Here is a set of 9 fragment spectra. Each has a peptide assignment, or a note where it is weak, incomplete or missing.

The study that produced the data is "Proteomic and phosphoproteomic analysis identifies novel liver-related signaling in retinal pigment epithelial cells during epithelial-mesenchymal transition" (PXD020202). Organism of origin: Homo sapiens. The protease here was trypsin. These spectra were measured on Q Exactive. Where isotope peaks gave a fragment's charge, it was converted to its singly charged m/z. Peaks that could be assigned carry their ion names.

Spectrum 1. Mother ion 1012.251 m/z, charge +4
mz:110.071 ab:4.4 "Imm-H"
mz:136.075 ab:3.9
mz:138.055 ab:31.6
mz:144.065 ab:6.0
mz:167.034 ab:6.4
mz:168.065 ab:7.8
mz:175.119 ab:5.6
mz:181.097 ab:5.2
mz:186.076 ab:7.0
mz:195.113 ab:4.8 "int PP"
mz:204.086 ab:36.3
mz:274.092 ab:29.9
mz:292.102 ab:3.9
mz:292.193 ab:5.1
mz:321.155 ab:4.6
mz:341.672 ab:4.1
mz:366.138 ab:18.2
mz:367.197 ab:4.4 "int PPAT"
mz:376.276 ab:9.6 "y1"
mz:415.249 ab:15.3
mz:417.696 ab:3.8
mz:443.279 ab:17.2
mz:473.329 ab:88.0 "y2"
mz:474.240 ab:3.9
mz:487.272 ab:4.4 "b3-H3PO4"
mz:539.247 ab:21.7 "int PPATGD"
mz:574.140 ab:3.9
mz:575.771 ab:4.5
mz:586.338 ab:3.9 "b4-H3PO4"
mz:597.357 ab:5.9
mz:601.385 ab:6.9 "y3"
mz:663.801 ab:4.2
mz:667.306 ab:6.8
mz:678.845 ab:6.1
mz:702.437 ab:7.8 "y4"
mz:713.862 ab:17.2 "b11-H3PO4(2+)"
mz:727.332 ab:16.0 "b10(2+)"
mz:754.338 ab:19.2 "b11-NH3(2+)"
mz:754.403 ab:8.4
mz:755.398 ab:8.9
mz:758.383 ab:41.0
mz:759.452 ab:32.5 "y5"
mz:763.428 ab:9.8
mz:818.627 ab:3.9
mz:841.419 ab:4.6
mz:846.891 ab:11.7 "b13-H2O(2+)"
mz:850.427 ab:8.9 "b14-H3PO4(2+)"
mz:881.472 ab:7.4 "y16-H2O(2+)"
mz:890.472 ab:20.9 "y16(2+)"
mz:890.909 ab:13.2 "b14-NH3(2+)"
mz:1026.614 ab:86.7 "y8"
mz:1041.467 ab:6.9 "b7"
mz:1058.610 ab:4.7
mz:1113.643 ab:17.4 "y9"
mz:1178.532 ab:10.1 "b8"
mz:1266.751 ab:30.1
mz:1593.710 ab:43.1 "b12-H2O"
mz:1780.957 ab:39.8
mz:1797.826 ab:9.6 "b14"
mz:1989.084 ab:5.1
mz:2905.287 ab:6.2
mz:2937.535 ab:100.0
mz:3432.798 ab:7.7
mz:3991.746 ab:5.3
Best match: [TMT6plex]-TSS[Phospho]VVEEHFQASVSPTEAAPPATGDQSPGLGTQPK[TMT6plex]
Assignment confidence: weak, 40%
Other candidates: [TMT6plex]-TS[Phospho]SVVEEHFQASVSPTEAAPPATGDQSPGLGTQPK[TMT6plex], very weak, 35%; [TMT6plex]-T[Phospho]SSVVEEHFQASVSPTEAAPPATGDQSPGLGTQPK[TMT6plex], very weak, 10%

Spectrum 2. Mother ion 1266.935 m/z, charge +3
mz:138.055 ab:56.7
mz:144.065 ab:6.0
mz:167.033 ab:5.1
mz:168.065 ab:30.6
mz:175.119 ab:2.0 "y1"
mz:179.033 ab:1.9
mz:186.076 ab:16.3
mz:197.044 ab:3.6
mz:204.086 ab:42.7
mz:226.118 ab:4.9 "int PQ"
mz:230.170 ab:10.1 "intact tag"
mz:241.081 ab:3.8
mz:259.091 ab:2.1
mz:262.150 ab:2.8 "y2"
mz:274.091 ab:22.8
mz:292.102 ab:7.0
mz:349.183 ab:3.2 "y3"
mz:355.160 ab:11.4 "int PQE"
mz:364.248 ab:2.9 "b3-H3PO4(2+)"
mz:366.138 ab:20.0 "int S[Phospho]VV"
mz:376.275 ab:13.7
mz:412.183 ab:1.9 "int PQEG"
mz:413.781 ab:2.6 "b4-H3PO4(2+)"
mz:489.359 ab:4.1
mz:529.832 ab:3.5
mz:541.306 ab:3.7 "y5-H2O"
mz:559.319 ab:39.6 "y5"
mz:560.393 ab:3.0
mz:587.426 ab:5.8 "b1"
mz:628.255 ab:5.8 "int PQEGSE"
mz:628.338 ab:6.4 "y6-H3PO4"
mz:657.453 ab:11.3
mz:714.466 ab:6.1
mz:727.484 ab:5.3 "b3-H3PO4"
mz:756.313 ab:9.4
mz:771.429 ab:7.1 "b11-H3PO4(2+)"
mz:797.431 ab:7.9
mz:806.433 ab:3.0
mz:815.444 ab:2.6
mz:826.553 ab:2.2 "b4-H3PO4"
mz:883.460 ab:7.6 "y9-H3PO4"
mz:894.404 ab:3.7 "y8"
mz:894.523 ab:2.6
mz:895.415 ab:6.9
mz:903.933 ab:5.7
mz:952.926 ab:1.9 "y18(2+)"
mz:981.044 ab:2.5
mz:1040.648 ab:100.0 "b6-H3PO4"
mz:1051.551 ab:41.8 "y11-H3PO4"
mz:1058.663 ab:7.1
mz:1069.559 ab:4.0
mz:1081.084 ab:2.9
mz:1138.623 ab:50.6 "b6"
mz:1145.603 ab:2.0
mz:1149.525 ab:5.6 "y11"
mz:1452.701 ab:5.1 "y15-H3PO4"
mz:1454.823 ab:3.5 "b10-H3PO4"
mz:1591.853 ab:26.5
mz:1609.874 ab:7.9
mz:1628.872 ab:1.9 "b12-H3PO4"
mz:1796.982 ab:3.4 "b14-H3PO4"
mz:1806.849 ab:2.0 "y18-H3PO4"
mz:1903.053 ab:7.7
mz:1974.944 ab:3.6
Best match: [TMT6plex]-K[TMT6plex]AS[Phospho]VVDPSTESSPAPQEGSEQPASPAS[Phospho]PLSSR
Assignment confidence: very strong, 99%

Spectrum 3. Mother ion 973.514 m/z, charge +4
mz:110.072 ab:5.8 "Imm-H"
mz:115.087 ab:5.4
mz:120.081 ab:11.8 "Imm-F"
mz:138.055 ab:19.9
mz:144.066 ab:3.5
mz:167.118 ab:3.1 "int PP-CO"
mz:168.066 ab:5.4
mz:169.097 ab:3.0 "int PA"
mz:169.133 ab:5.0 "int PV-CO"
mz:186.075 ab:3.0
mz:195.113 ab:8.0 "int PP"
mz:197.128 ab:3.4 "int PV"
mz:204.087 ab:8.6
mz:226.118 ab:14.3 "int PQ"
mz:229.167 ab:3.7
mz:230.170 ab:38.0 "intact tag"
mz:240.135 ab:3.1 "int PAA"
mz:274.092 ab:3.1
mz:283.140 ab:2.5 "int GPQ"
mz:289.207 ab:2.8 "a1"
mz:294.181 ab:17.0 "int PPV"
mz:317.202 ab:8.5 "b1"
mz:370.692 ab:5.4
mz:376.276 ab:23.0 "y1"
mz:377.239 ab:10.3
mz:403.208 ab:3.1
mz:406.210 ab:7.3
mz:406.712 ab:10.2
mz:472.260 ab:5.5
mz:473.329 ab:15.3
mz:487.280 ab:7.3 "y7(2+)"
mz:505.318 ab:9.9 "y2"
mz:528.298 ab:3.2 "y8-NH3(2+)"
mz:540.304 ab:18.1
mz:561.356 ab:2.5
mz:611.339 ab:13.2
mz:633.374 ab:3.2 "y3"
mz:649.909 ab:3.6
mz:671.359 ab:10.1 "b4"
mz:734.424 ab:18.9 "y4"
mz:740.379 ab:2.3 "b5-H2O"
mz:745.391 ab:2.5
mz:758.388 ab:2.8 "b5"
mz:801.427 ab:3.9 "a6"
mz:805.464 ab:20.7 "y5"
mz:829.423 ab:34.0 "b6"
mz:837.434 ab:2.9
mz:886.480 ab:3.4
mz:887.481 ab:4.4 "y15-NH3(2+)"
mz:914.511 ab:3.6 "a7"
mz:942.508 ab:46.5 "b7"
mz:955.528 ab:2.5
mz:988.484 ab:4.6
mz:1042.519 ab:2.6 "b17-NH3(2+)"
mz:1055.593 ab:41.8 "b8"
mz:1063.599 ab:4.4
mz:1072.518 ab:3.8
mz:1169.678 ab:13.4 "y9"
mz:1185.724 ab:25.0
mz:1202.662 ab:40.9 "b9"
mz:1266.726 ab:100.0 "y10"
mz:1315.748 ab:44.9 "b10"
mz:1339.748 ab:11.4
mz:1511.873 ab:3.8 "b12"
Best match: [TMT6plex]-SPQESALLFIPVHS[Phospho]PSTEGPQLPPVPAATQEK[TMT6plex]
Assignment confidence: moderate, 80%
Other candidates: [TMT6plex]-SPQESALLFIPVHSPS[Phospho]TEGPQLPPVPAATQEK[TMT6plex], very weak, 10%; [TMT6plex]-SPQESALLFIPVHSPST[Phospho]EGPQLPPVPAATQEK[TMT6plex], very weak, 10%

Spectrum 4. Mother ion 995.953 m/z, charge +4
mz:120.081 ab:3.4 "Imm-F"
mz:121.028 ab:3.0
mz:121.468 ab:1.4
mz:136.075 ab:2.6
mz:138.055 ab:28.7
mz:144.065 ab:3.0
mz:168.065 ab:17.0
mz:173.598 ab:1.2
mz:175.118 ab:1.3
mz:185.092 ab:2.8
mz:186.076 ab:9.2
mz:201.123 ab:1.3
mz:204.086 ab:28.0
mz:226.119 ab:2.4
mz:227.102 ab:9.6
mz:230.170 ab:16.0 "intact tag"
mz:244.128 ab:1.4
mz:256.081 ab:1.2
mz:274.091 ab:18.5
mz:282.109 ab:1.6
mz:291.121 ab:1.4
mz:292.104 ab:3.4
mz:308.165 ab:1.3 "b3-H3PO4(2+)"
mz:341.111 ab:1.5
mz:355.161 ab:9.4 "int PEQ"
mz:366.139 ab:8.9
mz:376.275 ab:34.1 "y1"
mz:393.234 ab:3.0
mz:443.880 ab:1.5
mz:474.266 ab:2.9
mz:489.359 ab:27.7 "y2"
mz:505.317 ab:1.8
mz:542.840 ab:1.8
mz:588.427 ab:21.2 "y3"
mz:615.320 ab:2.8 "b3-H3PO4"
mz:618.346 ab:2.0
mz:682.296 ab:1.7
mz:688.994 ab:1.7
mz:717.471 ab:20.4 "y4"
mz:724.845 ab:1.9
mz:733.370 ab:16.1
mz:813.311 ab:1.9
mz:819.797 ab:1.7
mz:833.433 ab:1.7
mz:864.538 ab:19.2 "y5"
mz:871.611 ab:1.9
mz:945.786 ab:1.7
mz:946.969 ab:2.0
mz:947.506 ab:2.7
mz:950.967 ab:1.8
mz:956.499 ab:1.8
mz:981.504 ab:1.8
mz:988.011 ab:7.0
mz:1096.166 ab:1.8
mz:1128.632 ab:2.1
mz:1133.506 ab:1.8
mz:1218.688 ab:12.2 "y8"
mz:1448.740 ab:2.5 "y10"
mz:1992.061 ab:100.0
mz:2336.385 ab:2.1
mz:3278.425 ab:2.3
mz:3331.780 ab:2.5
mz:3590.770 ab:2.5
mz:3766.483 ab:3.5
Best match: [TMT6plex]-RC[Carbamidomethyl]S[Phospho]VTSM[Oxidation]ESTVS[Phospho]SGTQTTVQDDPEQFEVIK[TMT6plex]
Assignment confidence: very weak, 10%
Other candidates: [TMT6plex]-RC[Carbamidomethyl]S[Phospho]VTSM[Oxidation]ESTVSS[Phospho]GTQTTVQDDPEQFEVIK[TMT6plex], very weak, 10%; [TMT6plex]-RC[Carbamidomethyl]S[Phospho]VTSM[Oxidation]ES[Phospho]TVSSGTQTTVQDDPEQFEVIK[TMT6plex], very weak, 5%; [TMT6plex]-RC[Carbamidomethyl]S[Phospho]VTSM[Oxidation]ESTVSSGTQTT[Phospho]VQDDPEQFEVIK[TMT6plex], very weak, 5%

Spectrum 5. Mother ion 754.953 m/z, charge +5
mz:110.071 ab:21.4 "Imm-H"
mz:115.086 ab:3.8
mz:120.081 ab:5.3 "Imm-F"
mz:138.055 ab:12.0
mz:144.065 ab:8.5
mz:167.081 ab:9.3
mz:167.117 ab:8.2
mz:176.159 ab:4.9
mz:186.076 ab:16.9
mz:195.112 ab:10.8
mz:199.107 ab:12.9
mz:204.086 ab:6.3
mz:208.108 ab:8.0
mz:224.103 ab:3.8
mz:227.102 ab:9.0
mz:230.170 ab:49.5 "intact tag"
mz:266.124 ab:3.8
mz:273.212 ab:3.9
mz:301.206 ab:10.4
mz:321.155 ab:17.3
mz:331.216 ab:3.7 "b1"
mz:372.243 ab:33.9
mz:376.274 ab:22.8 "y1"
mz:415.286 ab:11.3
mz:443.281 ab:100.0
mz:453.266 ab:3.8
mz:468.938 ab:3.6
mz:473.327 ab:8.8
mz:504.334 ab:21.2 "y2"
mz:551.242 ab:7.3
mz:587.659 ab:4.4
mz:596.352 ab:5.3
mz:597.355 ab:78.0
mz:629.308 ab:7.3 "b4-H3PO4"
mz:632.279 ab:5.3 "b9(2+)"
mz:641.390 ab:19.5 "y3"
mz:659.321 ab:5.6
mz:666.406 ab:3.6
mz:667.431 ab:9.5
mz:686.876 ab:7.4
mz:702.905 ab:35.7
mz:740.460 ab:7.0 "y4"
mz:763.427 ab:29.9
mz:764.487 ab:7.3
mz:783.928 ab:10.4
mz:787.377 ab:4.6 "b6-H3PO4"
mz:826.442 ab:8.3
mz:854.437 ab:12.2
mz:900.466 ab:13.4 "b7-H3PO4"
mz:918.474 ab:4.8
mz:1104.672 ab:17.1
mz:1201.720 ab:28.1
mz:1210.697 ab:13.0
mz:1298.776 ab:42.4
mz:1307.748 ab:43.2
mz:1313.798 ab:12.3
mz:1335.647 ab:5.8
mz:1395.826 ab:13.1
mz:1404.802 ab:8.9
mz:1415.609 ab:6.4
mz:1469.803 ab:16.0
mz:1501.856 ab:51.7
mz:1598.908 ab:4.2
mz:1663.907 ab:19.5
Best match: [TMT6plex]-TNS[Phospho]DSALHQSTMTPTQPESFSSGSQDVHQK[TMT6plex]
Assignment confidence: weak, 40%
Other candidates: [TMT6plex]-TNSDS[Phospho]ALHQSTMTPTQPESFSSGSQDVHQK[TMT6plex], weak, 40%

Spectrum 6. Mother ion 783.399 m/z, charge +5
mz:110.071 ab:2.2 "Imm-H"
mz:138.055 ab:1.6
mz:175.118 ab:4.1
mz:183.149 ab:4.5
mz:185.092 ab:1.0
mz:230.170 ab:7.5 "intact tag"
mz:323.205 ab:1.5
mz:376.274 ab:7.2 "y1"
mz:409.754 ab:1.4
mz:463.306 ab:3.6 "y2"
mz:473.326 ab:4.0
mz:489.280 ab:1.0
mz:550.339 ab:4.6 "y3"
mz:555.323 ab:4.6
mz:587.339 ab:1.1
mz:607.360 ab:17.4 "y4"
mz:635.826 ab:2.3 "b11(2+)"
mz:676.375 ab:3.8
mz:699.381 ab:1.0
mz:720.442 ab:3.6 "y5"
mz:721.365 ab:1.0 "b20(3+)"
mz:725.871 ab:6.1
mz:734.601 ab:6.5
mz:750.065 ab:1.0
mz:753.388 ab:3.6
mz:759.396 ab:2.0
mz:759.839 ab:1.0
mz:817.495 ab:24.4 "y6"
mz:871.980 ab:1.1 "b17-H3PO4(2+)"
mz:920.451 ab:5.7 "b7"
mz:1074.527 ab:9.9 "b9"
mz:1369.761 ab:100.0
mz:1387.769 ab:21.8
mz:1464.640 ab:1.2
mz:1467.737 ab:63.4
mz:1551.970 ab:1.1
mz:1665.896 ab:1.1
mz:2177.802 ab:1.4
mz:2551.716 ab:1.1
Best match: [TMT6plex]-RAS[Phospho]AGPAPGPVVTAEGLHPSLPS[Phospho]PTGNSTPLGSSK[TMT6plex]
Assignment confidence: very weak, 35%
Other candidates: [TMT6plex]-RAS[Phospho]AGPAPGPVVTAEGLHPSLPSPTGNST[Phospho]PLGSSK[TMT6plex], very weak, 30%; [TMT6plex]-RAS[Phospho]AGPAPGPVVTAEGLHPSLPSPTGNS[Phospho]TPLGSSK[TMT6plex], very weak, 10%; [TMT6plex]-RAS[Phospho]AGPAPGPVVTAEGLHPS[Phospho]LPSPTGNSTPLGSSK[TMT6plex], very weak, 10%

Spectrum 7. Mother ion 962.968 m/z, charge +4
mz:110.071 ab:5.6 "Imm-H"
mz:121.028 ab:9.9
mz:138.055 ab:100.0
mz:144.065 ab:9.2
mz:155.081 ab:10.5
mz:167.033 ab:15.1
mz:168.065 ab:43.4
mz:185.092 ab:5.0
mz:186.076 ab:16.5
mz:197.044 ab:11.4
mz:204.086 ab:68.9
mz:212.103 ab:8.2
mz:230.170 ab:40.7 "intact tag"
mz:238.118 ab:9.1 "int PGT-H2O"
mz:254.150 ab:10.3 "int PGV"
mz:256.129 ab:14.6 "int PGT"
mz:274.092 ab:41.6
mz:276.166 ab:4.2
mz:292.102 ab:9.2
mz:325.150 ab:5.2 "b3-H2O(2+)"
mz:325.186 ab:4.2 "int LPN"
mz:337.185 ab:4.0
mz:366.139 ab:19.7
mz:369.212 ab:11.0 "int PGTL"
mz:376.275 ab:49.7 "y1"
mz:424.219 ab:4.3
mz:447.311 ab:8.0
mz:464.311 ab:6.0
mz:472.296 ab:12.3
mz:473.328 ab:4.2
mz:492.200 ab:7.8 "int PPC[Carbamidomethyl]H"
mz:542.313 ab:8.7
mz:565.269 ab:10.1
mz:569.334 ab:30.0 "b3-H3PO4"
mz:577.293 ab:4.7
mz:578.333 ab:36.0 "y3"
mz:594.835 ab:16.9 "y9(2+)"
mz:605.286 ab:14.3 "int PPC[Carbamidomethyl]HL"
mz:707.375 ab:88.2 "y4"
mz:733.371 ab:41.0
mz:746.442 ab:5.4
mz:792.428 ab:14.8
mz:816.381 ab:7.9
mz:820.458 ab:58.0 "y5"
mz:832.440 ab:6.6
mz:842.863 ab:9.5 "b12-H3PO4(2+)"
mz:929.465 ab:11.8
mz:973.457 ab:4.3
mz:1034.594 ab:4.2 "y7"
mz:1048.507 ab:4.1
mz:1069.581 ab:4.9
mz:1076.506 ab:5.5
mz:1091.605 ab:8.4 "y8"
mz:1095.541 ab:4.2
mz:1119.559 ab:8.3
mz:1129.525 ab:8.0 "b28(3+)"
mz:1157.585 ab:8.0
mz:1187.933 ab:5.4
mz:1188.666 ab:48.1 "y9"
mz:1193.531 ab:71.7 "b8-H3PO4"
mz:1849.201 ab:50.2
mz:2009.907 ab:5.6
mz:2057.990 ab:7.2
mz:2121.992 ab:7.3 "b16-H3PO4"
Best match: [TMT6plex]-RNS[Phospho]PM[Oxidation]AQT[Phospho]PPC[Carbamidomethyl]HLPNIPGVTSPGTLIEDSK[TMT6plex]
Assignment confidence: strong, 90%

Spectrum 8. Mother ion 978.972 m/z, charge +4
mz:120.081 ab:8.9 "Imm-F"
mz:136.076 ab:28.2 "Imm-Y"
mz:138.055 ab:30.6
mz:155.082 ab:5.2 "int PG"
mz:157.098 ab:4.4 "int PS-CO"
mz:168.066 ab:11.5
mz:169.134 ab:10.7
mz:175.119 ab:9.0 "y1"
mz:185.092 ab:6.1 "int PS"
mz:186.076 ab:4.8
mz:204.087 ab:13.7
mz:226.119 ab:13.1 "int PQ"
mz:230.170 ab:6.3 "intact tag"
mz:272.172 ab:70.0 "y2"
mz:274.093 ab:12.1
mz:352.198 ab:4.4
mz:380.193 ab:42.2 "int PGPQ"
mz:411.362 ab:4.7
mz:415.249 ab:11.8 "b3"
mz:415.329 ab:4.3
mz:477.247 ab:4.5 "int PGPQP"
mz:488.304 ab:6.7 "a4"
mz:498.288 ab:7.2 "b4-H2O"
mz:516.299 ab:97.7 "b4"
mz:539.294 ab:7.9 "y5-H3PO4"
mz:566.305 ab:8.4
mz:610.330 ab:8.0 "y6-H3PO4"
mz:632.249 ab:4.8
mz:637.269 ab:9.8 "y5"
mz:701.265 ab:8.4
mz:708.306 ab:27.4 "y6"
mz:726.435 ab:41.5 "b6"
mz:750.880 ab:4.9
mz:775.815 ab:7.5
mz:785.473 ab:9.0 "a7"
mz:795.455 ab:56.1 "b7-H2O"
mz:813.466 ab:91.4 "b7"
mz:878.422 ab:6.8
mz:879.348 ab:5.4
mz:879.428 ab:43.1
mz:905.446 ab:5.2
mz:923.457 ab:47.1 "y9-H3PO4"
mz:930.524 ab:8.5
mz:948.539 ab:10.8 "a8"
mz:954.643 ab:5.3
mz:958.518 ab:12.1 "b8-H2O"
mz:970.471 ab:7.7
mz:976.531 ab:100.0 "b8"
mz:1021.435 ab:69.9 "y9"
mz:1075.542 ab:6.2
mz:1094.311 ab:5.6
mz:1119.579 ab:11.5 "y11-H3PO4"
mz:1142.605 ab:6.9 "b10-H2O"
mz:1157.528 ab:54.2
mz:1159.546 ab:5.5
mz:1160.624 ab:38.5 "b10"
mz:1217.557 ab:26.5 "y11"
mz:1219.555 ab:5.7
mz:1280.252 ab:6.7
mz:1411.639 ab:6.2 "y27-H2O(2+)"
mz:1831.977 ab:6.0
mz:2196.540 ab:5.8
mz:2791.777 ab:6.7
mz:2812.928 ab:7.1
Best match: [TMT6plex]-GGATPLSYPSPGPQPPGPSWTATFDPVPTDAPTS[Phospho]PR
Assignment confidence: moderate, 80%
Other candidates: [TMT6plex]-GGATPLSYPSPGPQPPGPSWTATFDPVPTDAPT[Phospho]SPR, very weak, 10%

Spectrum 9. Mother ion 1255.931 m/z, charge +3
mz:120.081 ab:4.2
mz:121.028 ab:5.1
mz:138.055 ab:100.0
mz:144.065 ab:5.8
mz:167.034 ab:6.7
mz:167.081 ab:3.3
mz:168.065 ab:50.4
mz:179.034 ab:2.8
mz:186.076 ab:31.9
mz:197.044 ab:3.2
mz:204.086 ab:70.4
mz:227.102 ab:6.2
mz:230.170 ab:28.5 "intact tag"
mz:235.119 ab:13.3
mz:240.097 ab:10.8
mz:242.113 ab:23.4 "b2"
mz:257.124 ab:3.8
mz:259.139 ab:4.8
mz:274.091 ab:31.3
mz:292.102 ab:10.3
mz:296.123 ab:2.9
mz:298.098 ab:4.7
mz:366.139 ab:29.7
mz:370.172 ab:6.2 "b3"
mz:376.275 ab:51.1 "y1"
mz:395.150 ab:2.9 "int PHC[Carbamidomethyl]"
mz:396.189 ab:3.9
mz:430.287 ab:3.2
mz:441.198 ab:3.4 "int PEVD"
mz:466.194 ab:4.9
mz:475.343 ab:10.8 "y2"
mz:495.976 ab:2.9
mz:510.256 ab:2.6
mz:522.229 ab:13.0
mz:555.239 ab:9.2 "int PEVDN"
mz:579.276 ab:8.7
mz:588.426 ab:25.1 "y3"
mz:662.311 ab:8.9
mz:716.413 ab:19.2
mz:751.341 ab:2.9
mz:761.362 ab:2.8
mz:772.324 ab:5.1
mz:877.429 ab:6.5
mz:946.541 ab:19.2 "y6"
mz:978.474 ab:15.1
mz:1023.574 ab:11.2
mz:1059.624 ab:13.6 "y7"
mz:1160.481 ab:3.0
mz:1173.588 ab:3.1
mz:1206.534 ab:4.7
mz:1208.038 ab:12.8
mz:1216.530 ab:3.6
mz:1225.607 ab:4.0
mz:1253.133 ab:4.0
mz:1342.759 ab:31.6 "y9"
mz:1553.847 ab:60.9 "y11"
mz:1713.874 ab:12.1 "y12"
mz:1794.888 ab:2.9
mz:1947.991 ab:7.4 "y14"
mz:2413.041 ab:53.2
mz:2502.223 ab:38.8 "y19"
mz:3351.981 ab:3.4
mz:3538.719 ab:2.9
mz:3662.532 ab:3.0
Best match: [Acetyl]-AQQTS[Phospho]PDTLTVPEVDNPHC[Carbamidomethyl]PNPWLNEDLVK[TMT6plex]
Assignment confidence: weak, 55%
Other candidates: [Acetyl]-AQQTSPDT[Phospho]LTVPEVDNPHC[Carbamidomethyl]PNPWLNEDLVK[TMT6plex], very weak, 15%; [Acetyl]-AQQTSPDTLT[Phospho]VPEVDNPHC[Carbamidomethyl]PNPWLNEDLVK[TMT6plex], very weak, 10%; [Acetyl]-AQQT[Phospho]SPDTLTVPEVDNPHC[Carbamidomethyl]PNPWLNEDLVK[TMT6plex], very weak, 10%